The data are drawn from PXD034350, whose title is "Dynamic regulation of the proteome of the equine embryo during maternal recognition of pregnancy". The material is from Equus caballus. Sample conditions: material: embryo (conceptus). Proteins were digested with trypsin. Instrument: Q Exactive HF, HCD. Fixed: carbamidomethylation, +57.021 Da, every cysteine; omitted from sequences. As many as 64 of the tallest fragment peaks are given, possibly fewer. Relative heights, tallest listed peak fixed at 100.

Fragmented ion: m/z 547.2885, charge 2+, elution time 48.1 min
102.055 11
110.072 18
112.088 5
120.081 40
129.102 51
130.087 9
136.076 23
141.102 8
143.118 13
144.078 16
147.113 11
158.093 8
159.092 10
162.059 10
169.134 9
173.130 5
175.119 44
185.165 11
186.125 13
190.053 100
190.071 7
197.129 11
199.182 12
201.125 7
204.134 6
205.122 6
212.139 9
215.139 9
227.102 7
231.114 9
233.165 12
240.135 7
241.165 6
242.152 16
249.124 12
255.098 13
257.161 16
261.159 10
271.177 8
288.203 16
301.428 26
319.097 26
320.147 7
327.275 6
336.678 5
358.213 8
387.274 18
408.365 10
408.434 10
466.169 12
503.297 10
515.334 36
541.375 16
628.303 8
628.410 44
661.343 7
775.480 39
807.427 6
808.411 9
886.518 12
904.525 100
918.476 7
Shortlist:
- (ac)-M(ox)EFLQVLR: 0.99
Modified residues: acetylation on the N-terminus and oxidation on M1
Elemental formula: C49H80N12O14S
Calculated monoisotopic mass: 1092.5638 Da
Share of listed intensity explained: 56%
Cleavages seen: 7 of 7
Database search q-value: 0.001
Source protein: NADH dehydrogenase [ubiquinone] 1 alpha subcomplex subunit 12 (NDUFA12, F6UTA5)
Species: Equus caballus
Order not shown by the fragments: none
Ion assignments: 102.06 imm. E; 112.09 imm. R-17; 120.08 imm. F; 158.09 y1-17; 162.06 a1; 175.12 y1; 190.05 b1; 233.17 int(FL-28); 242.15 int(LQ); 255.10 b2-64; 261.16 int(FL); 271.18 y2-17; 288.20 y2; 319.10 b2; 387.27 y3; 466.17 b3; 515.33 y4; 628.41 y5; 775.48 y6; 886.52 y7-18; 904.53 y7